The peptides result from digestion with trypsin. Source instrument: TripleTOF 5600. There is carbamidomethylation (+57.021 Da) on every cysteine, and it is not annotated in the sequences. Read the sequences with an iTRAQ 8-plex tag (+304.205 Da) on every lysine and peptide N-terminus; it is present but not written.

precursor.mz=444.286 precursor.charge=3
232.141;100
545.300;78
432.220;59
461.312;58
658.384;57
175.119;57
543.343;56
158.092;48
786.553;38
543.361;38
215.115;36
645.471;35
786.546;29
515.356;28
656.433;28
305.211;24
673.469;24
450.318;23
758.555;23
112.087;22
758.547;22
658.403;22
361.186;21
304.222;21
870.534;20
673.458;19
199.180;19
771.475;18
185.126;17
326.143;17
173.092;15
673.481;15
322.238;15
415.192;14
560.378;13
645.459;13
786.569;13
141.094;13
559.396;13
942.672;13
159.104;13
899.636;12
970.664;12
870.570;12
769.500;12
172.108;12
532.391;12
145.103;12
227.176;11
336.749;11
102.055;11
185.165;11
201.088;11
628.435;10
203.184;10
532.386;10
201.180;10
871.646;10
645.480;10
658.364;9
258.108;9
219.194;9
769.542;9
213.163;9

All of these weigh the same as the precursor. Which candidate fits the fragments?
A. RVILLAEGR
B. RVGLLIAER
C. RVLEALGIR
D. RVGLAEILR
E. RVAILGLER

A - RVILLAEGR. Count the b and y ions that match: 15 for A, 5 for B, 7 for C, 5 for D and 5 for E.

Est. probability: 95%
Fragment matches: y2 (232.141); y5 (545.300); y4 (432.220); b1 (461.312); y6 (658.384); y1 (175.119); y1-NH3 (158.092); b4 (786.553); b2-NH3 (543.361); y2-NH3 (215.115); a3 (645.471); b3-NH3 (656.433); intact tag (305.211); b3 (673.469); b5²⁺ (450.318); a4 (758.555); imm(R-NH3) (112.087); y3 (361.186); y8 (870.534); int. IL-CO (199.180); y7 (771.475); int. LA (185.126); int. AE-CO (173.092); y4-NH3 (415.192); b2 (560.378); a6 (942.672); b5 (899.636); b6 (970.664); int. IL (227.176); imm(E) (102.055); int. AE (201.088); a2 (532.386); int. AEG (258.108)